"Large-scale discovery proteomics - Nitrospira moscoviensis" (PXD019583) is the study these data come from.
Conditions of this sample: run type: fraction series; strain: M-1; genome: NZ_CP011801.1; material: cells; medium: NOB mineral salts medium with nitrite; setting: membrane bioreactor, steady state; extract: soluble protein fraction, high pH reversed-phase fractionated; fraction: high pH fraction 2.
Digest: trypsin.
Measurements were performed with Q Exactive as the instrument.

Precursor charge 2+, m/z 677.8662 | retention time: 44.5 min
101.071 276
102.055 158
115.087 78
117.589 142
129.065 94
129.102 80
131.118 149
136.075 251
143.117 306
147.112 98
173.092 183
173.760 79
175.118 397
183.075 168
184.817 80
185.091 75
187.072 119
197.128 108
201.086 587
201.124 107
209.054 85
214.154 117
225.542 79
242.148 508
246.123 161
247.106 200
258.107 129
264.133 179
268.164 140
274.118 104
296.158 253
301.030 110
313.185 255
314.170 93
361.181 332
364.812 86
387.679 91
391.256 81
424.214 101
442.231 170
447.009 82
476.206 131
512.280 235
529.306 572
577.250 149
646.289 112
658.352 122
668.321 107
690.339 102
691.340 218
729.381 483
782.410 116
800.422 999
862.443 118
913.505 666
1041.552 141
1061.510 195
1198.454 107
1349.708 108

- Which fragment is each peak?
  175.118	y1+
529.306	y5+
658.352	y6+
729.381	y7+
800.422	y8+
913.505	y9+
201.086	b2+
314.170	b3+
442.231	b4+
512.280	y5-NH3+
782.410	y8-H2O+
183.075	b2-H2O+
296.158	b3-H2O+
424.214	b4-H2O+
102.055	a1+
173.092	a2+
197.128	int(PV)
214.154	int(LQ-CO)
242.148	int(LQ)
313.185	int(ALQ)
101.071	imm. Q

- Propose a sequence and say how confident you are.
  EALQIAAEPVGTR
Match probability: 99%

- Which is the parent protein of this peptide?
  histidine kinase (NITMOv2_3002, A0A0K2GFP7), residues 85 to 97.

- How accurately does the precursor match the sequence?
  From the calculated m/z, 677.8699, an error of -5.4 ppm follows.

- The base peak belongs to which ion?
  Peak at m/z 800.422, assigned y8+: the last 8 residues (AAEPVGTR), charge 1+.